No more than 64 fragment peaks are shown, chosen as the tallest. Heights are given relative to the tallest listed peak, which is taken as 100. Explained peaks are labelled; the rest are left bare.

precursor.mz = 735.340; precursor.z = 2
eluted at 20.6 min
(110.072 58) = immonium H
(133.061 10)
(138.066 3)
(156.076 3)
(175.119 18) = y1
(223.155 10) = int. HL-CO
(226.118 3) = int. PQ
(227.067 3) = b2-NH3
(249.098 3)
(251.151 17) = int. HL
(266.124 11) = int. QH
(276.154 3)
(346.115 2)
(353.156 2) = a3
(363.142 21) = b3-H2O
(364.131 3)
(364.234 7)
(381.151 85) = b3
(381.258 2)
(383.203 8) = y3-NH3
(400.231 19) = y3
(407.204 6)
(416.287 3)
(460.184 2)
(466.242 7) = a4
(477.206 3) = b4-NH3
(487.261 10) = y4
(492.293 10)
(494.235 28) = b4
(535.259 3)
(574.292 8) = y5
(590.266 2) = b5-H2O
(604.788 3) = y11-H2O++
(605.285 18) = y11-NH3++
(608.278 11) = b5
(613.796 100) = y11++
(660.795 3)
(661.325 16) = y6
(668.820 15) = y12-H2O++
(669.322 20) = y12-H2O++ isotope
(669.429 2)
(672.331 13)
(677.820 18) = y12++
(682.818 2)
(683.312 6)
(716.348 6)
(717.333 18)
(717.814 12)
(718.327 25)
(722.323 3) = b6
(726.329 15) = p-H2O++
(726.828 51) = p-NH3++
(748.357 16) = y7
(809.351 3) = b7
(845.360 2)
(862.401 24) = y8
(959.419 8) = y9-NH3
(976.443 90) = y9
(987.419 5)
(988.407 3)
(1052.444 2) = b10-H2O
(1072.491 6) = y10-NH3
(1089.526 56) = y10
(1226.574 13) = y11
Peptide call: DQHLNNSSSSPQR (0.99)
Modifications: none
Backbone bonds with an ion: 11 of 12
Organism: Homo sapiens
Stretches of unproven order: P11-Q12

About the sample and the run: This sample is of Homo sapiens origin. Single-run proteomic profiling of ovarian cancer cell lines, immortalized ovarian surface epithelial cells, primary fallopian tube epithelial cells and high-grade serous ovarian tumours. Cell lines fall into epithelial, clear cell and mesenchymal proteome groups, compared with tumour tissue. Recorded for this sample: material: cell line; strain: TOV112DR. Protein digestion was performed with trypsin. Fragmented using HCD.